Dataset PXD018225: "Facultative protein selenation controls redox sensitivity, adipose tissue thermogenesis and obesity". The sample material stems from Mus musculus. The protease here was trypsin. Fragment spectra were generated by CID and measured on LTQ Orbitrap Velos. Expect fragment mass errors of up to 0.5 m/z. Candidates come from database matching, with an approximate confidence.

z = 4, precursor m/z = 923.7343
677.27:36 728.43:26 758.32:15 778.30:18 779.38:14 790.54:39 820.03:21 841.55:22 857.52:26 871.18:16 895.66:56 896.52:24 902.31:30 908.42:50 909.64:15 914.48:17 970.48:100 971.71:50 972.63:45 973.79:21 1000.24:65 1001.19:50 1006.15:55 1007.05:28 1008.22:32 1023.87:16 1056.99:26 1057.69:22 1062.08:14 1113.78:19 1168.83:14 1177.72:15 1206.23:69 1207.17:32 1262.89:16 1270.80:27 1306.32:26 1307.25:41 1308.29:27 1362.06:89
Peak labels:
677.27 → y6
728.43 → b5
778.30 → y7
841.55 → b6
895.66 → b23+++
908.42 → y25+++
970.48 → b7
1000.24 → y18++
1006.15 → b26+++
1008.22 → y9 or y28+++
1056.99 → y19++
1062.08 → b28+++
1113.78 → y20++
1177.72 → y21++
1206.23 → y22++
1262.89 → y23++
1362.06 → y25++
Candidate: (tmt)-EQALGLEPTLGQLLGVAHHFDLDTETPANGYR
Match confidence: highly likely
PTMs: a TMT 6/10/11-plex tag on the N-terminus; Molecular formula: C161[13C]4H256N43[15N]O52; Explained intensity: 54%; Bonds covered: 13 of 31; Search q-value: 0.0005; Protein: Hormone-sensitive lipase (Lipe, P54310); Protein positions: 42-73; Species: Mus musculus; Measured neutral mass: 3690.908 Da; Order not fixed by the main ion series: E1-G5, P8-T9, G15-D23, T24-E25, P27-A28, N29-R32